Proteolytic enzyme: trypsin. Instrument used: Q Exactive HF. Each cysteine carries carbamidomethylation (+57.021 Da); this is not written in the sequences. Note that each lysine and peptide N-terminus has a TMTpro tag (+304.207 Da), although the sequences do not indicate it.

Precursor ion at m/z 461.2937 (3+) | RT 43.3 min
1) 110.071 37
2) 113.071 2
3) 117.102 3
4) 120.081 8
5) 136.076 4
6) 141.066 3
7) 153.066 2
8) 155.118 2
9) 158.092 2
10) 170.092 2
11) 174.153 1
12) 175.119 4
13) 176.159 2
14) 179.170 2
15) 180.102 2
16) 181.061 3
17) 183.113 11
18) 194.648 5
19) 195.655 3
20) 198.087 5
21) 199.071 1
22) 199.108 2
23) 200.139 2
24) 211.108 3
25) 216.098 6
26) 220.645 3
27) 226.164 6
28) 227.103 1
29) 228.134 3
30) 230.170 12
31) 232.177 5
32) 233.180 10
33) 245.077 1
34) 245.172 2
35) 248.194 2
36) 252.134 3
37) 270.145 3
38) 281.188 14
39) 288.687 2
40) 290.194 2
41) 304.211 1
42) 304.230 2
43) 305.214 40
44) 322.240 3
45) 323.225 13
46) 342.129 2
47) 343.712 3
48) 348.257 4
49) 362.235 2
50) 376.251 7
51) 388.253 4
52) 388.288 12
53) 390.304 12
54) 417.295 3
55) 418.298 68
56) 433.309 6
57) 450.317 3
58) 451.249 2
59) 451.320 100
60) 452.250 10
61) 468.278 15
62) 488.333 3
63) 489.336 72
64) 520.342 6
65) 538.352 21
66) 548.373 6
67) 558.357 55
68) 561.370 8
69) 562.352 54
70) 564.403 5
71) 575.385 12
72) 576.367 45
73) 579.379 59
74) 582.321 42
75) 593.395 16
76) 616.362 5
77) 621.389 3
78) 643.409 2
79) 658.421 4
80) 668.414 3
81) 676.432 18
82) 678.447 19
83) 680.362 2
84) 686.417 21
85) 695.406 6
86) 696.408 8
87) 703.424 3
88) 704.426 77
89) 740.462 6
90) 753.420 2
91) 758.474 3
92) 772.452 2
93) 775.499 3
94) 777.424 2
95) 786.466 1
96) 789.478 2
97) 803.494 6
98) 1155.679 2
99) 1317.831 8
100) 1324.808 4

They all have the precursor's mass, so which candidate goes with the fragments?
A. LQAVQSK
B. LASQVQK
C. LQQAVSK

Candidate B, LASQVQK. A count of matched b and y ions gives 4 for A, 10 for B and 4 for C.

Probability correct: 99%
Labelled peaks: 198.087: internal-SQ-18 | 200.139: internal-QV-28 | 216.098: internal-SQ | 226.164: y1^2+ | 228.134: internal-QV | 290.194: y2^2+ | 305.214: tag ion | 390.304: a1 | 418.298: b1 | 433.309: y1-18 | 451.320: y1 | 489.336: b2 | 548.373: a3 | 558.357: b3-18 | 561.370: y2-18 | 562.352: y2-17 | 576.367: b3 | 579.379: y2 | 676.432: a4 | 678.447: y3 | 686.417: b4-18 | 704.426: b4 | 775.499: a5 | 786.466: b5-17 | 789.478: y4-17 | 803.494: b5